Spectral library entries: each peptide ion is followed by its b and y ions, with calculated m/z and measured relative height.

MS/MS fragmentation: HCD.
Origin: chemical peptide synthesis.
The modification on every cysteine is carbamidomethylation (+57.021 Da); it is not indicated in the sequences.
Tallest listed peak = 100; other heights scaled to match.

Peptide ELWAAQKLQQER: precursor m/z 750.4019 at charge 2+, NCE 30
175.1190|18.8 [y(1)]
243.1339|19.1 [b(2)]
304.1616|5.5 [y(2)]
429.2133|25.2 [b(3)]
432.2201|17.8 [y(3)]
500.2504|20.6 [b(4)]
500.7803|20.6 [y(8)(2+)]
536.2989|44.6 [y(9)(2+)]
560.2787|30.6 [y(4)]
571.2875|13.5 [b(5)]
629.3386|95.6 [y(10)(2+)]
673.3628|63.9 [y(5)]
685.8806|18.4 [y(11)(2+)]
801.4577|51.9 [y(6)]
929.5163|58.6 [y(7)]
940.5251|11.4 [b(8)]
1000.5534|100.0 [y(8)]
1071.5906|84.8 [y(9)]
1257.6698|28.2 [y(10)]

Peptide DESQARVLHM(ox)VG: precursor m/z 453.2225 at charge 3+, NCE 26
175.1077|3.0 [y(2)]
245.0768|26.2 [b(2)]
322.1431|7.1 [y(3)]
332.1089|1.1 [b(3)]
344.1565|1.0 [b(6)(2+)]
414.2314|5.2 [y(7)(2+)]
449.7500|9.6 [y(8)(2+)]
459.2020|4.2 [y(4)]
513.7793|9.4 [y(9)(2+)]
518.7621|2.2 [b(9)(2+)]
557.2953|100.0 [y(10)(2+)]
572.2861|2.0 [y(5)]
592.2798|2.6 [b(10)(2+)]
621.8166|4.7 [y(11)(2+)]
641.8141|1.3 [b(11)(2+)]
671.3545|0.9 [y(6)]

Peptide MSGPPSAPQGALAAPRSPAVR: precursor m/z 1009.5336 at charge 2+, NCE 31
175.1190|100.0 [y(1)]
442.2773|27.3 [y(4)]
529.3093|32.0 [y(5)]
628.2759|47.3 [b(7)]
695.8993|68.3 [y(14)(2+)]
731.4178|33.1 [y(15)(2+)]
871.9866|50.9 [y(18)(2+)]
900.4974|58.0 [y(19)(2+)]
981.4459|19.6 [b(11)]
1390.7914|57.6 [y(14)]
1843.9484|33.3 [b(20)]

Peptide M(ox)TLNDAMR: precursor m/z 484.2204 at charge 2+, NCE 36
175.1190|87.1 [y(1)]
249.0903|24.2 [b(2)]
306.1594|16.7 [y(2)]
377.1966|77.3 [y(3)]
492.2235|32.7 [y(4)]
606.2664|100.0 [y(5)]
719.3505|92.3 [y(6)]
820.3982|23.2 [y(7)]

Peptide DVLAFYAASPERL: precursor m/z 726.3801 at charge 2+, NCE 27
132.1019|0.3 [y(1)]
215.1026|71.7 [b(2)]
288.2030|7.3 [y(2)]
328.1867|100.0 [b(3)]
399.2238|90.5 [b(4)]
417.2456|1.3 [y(3)]
453.7376|2.0 [y(8)(2+)]
514.2984|63.7 [y(4)]
527.2719|3.8 [y(9)(2+)]
546.2922|28.2 [b(5)]
562.7904|0.8 [y(10)(2+)]
601.3304|73.2 [y(5)]
619.3324|2.6 [y(11)(2+)]
660.8328|0.5 [b(12)(2+)]
672.3675|66.0 [y(6)]
709.3555|11.1 [b(6)]
743.4046|82.0 [y(7)]
780.3926|9.3 [b(7)]
851.4298|5.9 [b(8)]
906.4680|90.5 [y(8)]
938.4618|2.9 [b(9)]
1035.5145|1.5 [b(10)]
1053.5364|68.3 [y(9)]
1124.5735|40.5 [y(10)]
1237.6576|9.3 [y(11)]

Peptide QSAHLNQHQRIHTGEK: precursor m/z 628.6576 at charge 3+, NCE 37
147.1128|55.5 [y(1)]
216.0979|14.6 [b(2)]
333.1768|51.6 [y(3)]
434.2245|53.7 [y(4)]
484.7672|14.6 [y(8)(2+)]
674.3475|46.5 [y(11)(2+)]
730.8895|100.0 [y(12)(2+)]
799.4189|55.3 [y(13)(2+)]
834.9375|26.5 [y(14)(2+)]
878.4535|15.6 [y(15)(2+)]
968.5272|18.9 [y(8)]

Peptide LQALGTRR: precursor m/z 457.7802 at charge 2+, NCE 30
175.1190|97.0 [y(1)]
242.1499|100.0 [b(2)]
301.6903|9.3 [y(5)(2+)]
313.1870|48.1 [b(3)]
337.2088|26.3 [y(6)(2+)]
401.2381|80.4 [y(7)(2+)]
489.2892|27.2 [y(4)]
602.3733|12.7 [y(5)]
673.4104|80.3 [y(6)]
740.4413|37.7 [b(7)]

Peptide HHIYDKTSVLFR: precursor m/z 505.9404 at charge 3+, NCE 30
175.1190|17.9 [y(1)]
275.1251|39.4 [b(2)]
322.1874|9.1 [y(2)]
388.2092|17.6 [b(3)]
397.7008|3.9 [b(6)(2+)]
425.7609|4.7 [y(7)(2+)]
435.2714|33.0 [y(3)]
448.2247|16.0 [b(7)(2+)]
491.7407|2.4 [b(8)(2+)]
534.3398|28.1 [y(4)]
551.2725|4.8 [b(4)]
564.8060|10.3 [y(9)(2+)]
621.3719|100.0 [y(5)]
666.2994|27.7 [b(5)]
689.8775|29.9 [y(11)(2+)]
722.4196|63.5 [y(6)]
794.3944|12.3 [b(6)]
850.5145|6.8 [y(7)]
965.5414|10.6 [y(8)]
1128.6047|11.0 [y(9)]

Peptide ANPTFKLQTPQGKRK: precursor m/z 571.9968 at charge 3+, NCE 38
147.1128|82.1 [y(1)]
186.0873|38.0 [b(2)]
283.1401|4.0 [b(3)]
303.2139|10.6 [y(2)]
357.2245|25.3 [y(6)(2+)]
431.3089|5.6 [y(3)]
488.3304|25.4 [y(4)]
528.3196|20.8 [y(9)(2+)]
592.3671|28.0 [y(10)(2+)]
616.3889|11.7 [y(5)]
665.9013|21.1 [y(11)(2+)]
713.4417|100.0 [y(6)]
716.4252|25.4 [y(12)(2+)]
764.9515|23.8 [y(13)(2+)]
814.4894|40.5 [y(7)]
942.5479|33.0 [y(8)]
1055.6320|41.8 [y(9)]
1183.7269|7.8 [y(10)]
1330.7954|4.8 [y(11)]